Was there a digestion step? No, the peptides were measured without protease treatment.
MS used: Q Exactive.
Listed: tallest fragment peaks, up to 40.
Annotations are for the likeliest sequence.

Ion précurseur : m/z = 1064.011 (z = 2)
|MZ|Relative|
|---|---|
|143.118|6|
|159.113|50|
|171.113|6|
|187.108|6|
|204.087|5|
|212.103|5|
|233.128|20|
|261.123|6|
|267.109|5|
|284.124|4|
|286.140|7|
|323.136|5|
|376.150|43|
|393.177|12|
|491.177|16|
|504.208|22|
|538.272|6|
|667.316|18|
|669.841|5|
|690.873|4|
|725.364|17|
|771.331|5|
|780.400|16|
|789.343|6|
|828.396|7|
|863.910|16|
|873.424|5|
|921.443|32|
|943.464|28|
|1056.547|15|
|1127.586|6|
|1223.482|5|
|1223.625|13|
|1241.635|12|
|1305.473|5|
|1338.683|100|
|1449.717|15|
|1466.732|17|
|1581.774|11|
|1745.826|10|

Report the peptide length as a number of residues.
A total of 18 residues.

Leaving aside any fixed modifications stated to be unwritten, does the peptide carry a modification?
None to report.

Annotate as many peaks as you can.
y4 (538.272) | y5 (667.316) | y6 (780.400) | y7 (943.464) | y8 (1056.547) | y9 (1127.586) | y10 (1241.635) | y11 (1338.683) | y11^2 (669.841) | y12 (1466.732) | y13 (1581.774) | y15^2 (921.443) | b2 (171.113) | b3 (286.140) | b7 (789.343) | b15^2 (873.424) | y10-H2O (1223.625) | y12-NH3 (1449.717) | y12-NH3^2 (725.364) | y14-H2O^2 (863.910) | b7-H2O (771.331) | a2 (143.118) | internal-PN (212.103) | internal-PY-CO (233.128) | internal-PY (261.123) | internal-HE (267.109) | internal-DPY (376.150) | internal-DPYD (491.177) | internal-PYDQ (504.208)

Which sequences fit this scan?
GIDPYDQPNAIYIERHEP
Reliability: 99%
Close rivals: none found